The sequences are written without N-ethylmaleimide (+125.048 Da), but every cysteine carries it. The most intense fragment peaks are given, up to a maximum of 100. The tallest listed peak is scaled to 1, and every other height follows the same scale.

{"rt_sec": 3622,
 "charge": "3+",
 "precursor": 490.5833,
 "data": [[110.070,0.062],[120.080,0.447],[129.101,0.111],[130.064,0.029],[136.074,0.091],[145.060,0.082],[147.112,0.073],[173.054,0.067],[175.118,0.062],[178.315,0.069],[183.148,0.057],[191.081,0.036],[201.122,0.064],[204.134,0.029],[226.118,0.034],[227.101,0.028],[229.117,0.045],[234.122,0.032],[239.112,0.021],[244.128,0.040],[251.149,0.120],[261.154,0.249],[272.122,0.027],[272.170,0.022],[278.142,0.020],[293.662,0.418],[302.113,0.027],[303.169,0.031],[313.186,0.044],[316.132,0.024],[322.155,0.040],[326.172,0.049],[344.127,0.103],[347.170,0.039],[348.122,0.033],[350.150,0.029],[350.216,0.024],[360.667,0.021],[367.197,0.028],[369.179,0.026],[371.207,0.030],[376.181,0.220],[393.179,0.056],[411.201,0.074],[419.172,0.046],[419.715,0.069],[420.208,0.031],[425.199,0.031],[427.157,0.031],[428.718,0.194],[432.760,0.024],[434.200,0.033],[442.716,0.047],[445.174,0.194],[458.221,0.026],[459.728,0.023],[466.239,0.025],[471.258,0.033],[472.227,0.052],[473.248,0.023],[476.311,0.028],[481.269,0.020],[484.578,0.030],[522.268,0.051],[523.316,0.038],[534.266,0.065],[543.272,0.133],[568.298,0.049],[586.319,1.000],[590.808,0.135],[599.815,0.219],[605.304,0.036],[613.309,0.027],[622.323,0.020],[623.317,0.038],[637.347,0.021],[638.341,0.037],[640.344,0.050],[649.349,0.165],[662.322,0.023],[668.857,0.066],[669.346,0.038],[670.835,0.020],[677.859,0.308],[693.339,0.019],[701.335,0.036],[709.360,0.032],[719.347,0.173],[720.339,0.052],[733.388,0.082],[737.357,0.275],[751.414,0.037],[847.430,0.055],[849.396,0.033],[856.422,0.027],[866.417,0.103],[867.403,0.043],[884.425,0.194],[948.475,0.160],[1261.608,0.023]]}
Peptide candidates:
* N[+0.9840]GVLHTNFPLDGGK [0.99]
Modifications: deamidation on N1 | Share of listed intensity explained: 73% | Observed mass: 1468.728 Da | Stretches of unproven order: P9-L10
Peaks accounted for: 110.070: immonium H | 120.080: immonium F | 129.101: y1-H2O | 145.060: a2 | 147.112: y1 | 173.054: b2 | 201.122: int LD-CO | 204.134: y2 | 229.117: int LD | 239.112: int HT | 244.128: a3 | 251.149: int LH | 261.154: y3 | 272.122: b3 | 293.662: y6^2 | 326.172: int PLD | 350.216: int VLH | 360.667: b7-NH3^2 | 367.197: y7^2 | 369.179: b7^2 | 376.181: y4 | 434.200: b8-NH3^2 | 442.716: b8^2 | 466.239: int LHTN | 471.258: y5-H2O | 484.578: parent-H2O^3 | 522.268: b5 | 534.266: y10-H2O^2 | 543.272: y10^2 | 586.319: y6 | 590.808: y11-H2O^2 | 599.815: y11^2 | 605.304: b11^2 | 623.317: b6 | 640.344: y12-H2O^2 | 649.349: y12^2 | 662.322: b13^2 | 668.857: y13-H2O^2 | 669.346: y13-NH3^2 | 677.859: y13^2 | 709.360: a7 | 719.347: b7-H2O | 720.339: b7-NH3 | 733.388: y7 | 737.357: b7 | 847.430: y8 | 866.417: b8-H2O | 867.403: b8-NH3 | 884.425: b8 | 948.475: y9

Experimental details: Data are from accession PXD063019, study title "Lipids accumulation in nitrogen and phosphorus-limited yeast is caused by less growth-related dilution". The study's record names Yarrowia lipolytica and Rhodotorula toruloides. The enzyme used for digestion was trypsin. MS2 fragmentation method: HCD.